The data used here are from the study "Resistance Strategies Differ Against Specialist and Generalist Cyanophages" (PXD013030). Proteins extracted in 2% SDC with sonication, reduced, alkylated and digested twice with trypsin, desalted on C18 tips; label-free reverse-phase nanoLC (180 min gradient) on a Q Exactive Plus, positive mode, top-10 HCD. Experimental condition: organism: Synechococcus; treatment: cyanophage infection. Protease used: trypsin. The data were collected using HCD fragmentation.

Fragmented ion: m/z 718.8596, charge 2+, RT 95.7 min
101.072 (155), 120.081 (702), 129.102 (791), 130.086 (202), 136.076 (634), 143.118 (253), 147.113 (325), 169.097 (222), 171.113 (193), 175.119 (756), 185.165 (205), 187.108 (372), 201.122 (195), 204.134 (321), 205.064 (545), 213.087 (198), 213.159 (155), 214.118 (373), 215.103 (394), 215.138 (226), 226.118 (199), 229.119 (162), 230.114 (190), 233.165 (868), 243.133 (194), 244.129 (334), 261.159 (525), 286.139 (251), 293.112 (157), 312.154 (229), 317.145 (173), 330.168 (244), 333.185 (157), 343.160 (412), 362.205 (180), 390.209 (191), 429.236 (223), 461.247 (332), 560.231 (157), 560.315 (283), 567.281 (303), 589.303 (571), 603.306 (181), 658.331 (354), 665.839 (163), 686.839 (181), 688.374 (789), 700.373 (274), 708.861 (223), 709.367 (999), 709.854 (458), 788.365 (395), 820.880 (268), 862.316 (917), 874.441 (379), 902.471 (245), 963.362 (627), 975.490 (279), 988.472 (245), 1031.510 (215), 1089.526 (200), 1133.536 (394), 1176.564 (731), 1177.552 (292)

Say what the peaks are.
y1	175.119
y4	390.209
y5	461.247
y6	589.303
y7	688.374
y8	874.441
y9	975.490
y10	1089.526
y11	1176.564
b2	261.159
a2	233.165
p-H2O++	709.854
internal AAS	230.114
Imm-Q	101.072
Imm-F	120.081

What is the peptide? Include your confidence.
FLSNTE(cam)VQAASGR [highly likely, 90%]

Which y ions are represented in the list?
y1, y4, y5, y6, y7, y8, y9, y10 and y11.

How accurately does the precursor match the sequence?
Referenced to the computed m/z of 718.8601, the error is -0.6 ppm.

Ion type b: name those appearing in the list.
b2.

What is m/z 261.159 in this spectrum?
The peak at m/z 261.159 comes from b2, that is, the first 2 residues (FL), charge 1+.